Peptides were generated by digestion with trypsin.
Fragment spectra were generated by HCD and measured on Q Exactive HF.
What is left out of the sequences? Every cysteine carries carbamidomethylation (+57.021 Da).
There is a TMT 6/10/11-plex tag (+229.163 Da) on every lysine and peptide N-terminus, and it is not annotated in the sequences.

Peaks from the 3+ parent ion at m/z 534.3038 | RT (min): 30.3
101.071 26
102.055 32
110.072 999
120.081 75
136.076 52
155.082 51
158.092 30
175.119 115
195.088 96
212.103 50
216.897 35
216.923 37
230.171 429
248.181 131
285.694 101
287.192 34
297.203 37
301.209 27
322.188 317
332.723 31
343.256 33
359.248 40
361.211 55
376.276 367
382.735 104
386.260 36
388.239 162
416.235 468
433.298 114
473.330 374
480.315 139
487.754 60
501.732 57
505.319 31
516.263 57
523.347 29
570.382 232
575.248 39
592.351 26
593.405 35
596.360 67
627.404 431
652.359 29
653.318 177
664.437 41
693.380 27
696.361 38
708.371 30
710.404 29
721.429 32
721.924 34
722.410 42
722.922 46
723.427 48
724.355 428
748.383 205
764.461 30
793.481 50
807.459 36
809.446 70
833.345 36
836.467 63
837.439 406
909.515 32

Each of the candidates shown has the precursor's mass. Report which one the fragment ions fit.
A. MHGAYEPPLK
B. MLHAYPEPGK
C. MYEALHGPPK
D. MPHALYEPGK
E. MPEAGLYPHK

C, which is MYEALHGPPK.

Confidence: near certain
Peak assignments: 102.06 = Imm-E | 110.07 = Imm-H | 136.08 = Imm-Y | 155.08 = int(GP) | 195.09 = int(HG) | 230.17 = tag ion | 285.69 = y3²⁺ | 322.19 = int(ALH) | 359.25 = y1-NH3 | 361.21 = b1 | 376.28 = y1 | 382.74 = y5²⁺ | 473.33 = y2 | 487.75 = b6²⁺ | 516.26 = b7²⁺ | 570.38 = y3 | 627.40 = y4 | 653.32 = b3 | 696.36 = a4 | 724.36 = b4 | 764.46 = y5 | 809.45 = a5 | 837.44 = b5